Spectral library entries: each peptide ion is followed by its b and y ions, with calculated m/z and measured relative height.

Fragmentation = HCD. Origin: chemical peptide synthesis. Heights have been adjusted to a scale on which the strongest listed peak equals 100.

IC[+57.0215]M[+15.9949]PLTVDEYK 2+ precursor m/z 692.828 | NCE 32
147.113 12 y1
274.122 43 b2
310.176 15 y2
421.157 8 b3
439.219 7 y3
482.753 7 y8²⁺
518.210 2 b4
554.246 14 y4
556.271 6 y9²⁺
631.294 1 b5
636.286 9 y10²⁺
653.314 12 y5
754.362 22 y6
867.446 8 y7
964.499 100 y8
1111.534 15 y9
1271.565 2 y10

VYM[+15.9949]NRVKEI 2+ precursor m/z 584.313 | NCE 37
132.102 36 y1
263.139 69 b2
389.239 31 y3
410.174 12 b3
453.247 12 y7²⁺
518.766 40 b8²⁺
534.779 38 y8²⁺
644.409 14 y5
680.318 64 b5
758.452 100 y6
779.387 29 b6
905.487 100 y7
907.482 40 b7
1068.551 40 y8

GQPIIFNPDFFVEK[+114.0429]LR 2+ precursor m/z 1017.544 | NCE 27
175.119 3 y1
186.087 17 b2
283.140 13 b3
288.203 3 y2
396.224 27 b4
509.308 30 b5
530.341 4 y3
632.838 3 y9²⁺
656.377 15 b6
659.383 8 y4
689.859 4 y10²⁺
758.452 5 y5
770.420 15 b7
819.936 5 y12²⁺
905.520 7 y6
925.004 84 y14²⁺
1052.589 11 y7
1167.616 4 y8
1264.668 100 y9
1378.711 41 y10
1525.780 48 y11
1638.864 19 y12
1751.948 2 y13
1849.001 4 y14

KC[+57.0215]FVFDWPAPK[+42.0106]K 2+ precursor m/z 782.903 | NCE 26
147.113 10 y1
289.133 20 b2
317.218 7 y2
414.271 100 y3
436.201 10 b3
485.308 6 y4
535.270 20 b4
576.271 2 b9²⁺
582.361 50 y5
682.338 11 b5
709.850 6 b11²⁺
718.855 30 y11²⁺
768.440 70 y6
797.365 57 b6
883.467 20 y7
983.444 32 b7
1030.536 55 y8
1080.497 6 b8
1129.604 23 y9
1151.534 59 b9
1276.672 43 y10
1418.693 12 b11
1436.703 65 y11

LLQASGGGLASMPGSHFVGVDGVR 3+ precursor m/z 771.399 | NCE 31
175.119 8 y1
227.175 23 b2
331.209 48 y3
355.234 27 b3
426.271 6 b4
446.236 7 y4
493.264 4 y9²⁺
513.303 1 b5
536.780 3 y10²⁺
545.304 2 y5
565.291 3 y11²⁺
570.325 1 b6
602.326 26 y6
613.817 76 y12²⁺
679.338 14 y13²⁺
701.394 21 y7
722.854 15 y14²⁺
758.372 22 y15²⁺
814.914 5 y16²⁺
843.425 5 y17²⁺
848.462 21 y8
871.936 8 y18²⁺
900.446 14 y19²⁺
943.963 19 y20²⁺
979.481 14 y21²⁺
985.521 12 y9
1043.510 2 y22²⁺
1072.553 5 y10
1129.575 8 y11
1226.628 100 y12
1357.668 10 y13
1444.700 15 y14
1515.737 8 y15

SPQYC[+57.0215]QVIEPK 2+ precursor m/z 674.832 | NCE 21
147.113 1 y1
185.092 13 b2
244.166 100 y2
313.151 12 b3
373.208 54 y3
476.214 22 b4
486.292 16 y4
582.790 55 y9²⁺
585.361 12 y5
631.316 48 y10²⁺
636.245 8 b5
713.419 12 y6
764.303 5 b6
863.372 17 b7
873.450 38 y7
976.456 42 b8
1036.513 57 y8
1105.498 62 b9
1164.572 20 y9

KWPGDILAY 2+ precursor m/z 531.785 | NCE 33
182.081 100 y1
253.118 45 y2
315.182 5 b2
405.729 2 b7²⁺
584.283 20 b5
697.367 69 b6
748.388 5 y7
810.451 40 b7
881.488 15 b8

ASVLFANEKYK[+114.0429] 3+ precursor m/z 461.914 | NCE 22
131.081 23 y1²⁺
159.076 37 b2
258.145 23 b3
261.156 59 y1
371.229 16 b4
398.203 12 y5²⁺
424.219 16 y2
433.722 21 y6²⁺
507.256 97 y7²⁺
518.297 6 b5
552.314 16 y3
563.798 100 y8²⁺
613.332 43 y9²⁺
656.848 16 y10²⁺
681.357 22 y4
795.400 46 y5
866.437 59 y6
1013.505 30 y7

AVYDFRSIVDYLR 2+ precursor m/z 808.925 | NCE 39
171.113 4 b2
175.119 34 y1
288.203 4 y2
451.266 37 y3
511.293 2 y8²⁺
566.293 5 y4
584.827 100 y9²⁺
642.341 11 y10²⁺
665.362 5 y5
778.446 5 y6
865.478 16 y7
1166.584 13 b10
1329.647 2 b11

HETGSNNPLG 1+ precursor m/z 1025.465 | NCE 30
267.109 38 b2
286.176 21 y3
368.156 14 b3
400.219 13 y4
425.178 11 b4
626.253 33 b6
740.296 100 b7
759.363 16 y8
837.349 16 b8
950.433 25 b9

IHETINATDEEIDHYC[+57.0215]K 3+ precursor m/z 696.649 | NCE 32
147.113 19 y1
251.150 100 b2
304.136 9 y4²⁺
307.143 30 y2
354.687 7 b6²⁺
361.650 5 y5²⁺
380.193 39 b3
390.206 4 b7²⁺
418.192 5 y6²⁺
440.730 2 b8²⁺
470.207 27 y3
481.241 24 b4
482.713 4 y7²⁺
547.235 10 y8²⁺
594.325 19 b5
604.748 8 y9²⁺
607.266 43 y4
655.272 11 y10²⁺
690.790 7 y11²⁺
708.367 26 b6
722.293 42 y5
747.812 13 y12²⁺
779.405 21 b7
804.354 6 y13²⁺
809.871 3 b14²⁺
835.377 30 y6
854.878 5 y14²⁺
880.452 5 b8
919.399 12 y15²⁺
964.419 21 y7
995.479 9 b9
1093.462 20 y8
1124.522 3 b10
1208.489 35 y9
1253.564 5 b11
1309.536 20 y10
1380.574 8 y11
1481.675 2 b13
1494.617 10 y12

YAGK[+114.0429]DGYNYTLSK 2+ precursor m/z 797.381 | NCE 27
147.113 14 y1
234.145 30 y2
235.108 12 b2
347.229 13 y3
448.277 15 y4
534.267 21 b4
611.340 6 y5
649.294 15 b5
651.820 18 y10²⁺
680.331 40 y11²⁺
715.849 28 y12²⁺
725.383 14 y6
888.446 6 y7
945.468 35 y8
1060.495 100 y9
1359.654 14 y11
1360.617 12 b11
1430.691 6 y12

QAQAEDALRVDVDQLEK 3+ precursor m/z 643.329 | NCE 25
147.113 7 y1
200.103 17 b2
276.155 3 y2
328.162 7 b3
517.298 7 y4
551.299 7 y9²⁺
607.841 10 y10²⁺
632.325 10 y5
643.359 77 y11²⁺
700.873 63 y12²⁺
731.393 7 y6
765.394 67 y13²⁺
800.912 100 y14²⁺
846.420 3 y7
864.942 43 y15²⁺
900.460 13 y16²⁺

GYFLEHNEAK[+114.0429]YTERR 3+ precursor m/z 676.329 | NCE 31
166.114 7 y2²⁺
175.119 10 y1
221.092 16 b2
331.220 5 y2
368.160 27 b3
481.245 3 b4
519.278 6 y7²⁺
583.799 6 y8²⁺
640.821 21 y9²⁺
709.350 82 y10²⁺
773.871 100 y11²⁺
830.414 99 y12²⁺
903.948 81 y13²⁺